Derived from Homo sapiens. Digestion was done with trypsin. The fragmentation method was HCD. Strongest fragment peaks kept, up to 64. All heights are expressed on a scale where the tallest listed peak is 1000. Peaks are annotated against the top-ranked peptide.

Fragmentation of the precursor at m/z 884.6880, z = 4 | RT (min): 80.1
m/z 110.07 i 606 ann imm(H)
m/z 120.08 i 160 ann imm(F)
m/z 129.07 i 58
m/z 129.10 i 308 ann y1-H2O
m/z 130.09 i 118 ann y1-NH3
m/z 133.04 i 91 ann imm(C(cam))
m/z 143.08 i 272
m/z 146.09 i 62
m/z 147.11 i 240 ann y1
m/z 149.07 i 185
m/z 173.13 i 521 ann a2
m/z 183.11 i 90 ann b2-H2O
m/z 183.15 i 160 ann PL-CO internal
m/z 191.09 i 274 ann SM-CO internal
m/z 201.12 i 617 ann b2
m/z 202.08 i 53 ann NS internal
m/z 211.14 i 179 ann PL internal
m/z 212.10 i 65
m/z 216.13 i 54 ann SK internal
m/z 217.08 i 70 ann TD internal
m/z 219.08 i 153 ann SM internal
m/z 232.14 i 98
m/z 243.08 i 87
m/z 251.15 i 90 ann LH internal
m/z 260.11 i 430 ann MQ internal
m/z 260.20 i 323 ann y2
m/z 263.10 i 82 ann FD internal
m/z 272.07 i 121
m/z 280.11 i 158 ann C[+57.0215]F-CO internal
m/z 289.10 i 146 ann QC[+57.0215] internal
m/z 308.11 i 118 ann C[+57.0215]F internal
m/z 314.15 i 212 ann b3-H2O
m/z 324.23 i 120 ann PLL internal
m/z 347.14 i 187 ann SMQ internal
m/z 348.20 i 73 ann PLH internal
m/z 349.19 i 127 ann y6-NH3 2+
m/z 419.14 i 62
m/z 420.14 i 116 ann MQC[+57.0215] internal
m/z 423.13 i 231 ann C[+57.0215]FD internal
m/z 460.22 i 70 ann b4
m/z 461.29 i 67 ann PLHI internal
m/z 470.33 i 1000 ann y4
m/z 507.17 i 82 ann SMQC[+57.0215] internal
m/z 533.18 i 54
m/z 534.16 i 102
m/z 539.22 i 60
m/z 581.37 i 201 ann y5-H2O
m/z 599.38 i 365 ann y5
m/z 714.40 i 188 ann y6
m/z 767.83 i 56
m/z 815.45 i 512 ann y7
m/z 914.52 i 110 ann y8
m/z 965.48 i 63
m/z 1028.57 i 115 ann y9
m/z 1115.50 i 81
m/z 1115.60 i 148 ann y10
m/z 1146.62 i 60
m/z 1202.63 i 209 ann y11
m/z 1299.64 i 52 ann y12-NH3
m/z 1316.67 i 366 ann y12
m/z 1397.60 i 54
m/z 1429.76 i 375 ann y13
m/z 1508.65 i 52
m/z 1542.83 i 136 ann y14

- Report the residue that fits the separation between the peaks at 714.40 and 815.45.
  The spacing of 101.05 matches threonine (T), whose residue mass is 101.05.

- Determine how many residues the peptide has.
  It has 31 residues.

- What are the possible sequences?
  ISMQC[+57.0215]FDFTDSKGEPLHIINSSNVTDEPLLK 99%

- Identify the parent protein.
  Intermembrane lipid transfer protein VPS13C (VPS13C, Q709C8), residues 1477 to 1507.

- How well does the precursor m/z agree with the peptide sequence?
  A theoretical m/z of 884.6825 puts the error at +6.2 ppm.

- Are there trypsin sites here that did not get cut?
  Cleavage did not occur after K12; the total is 1.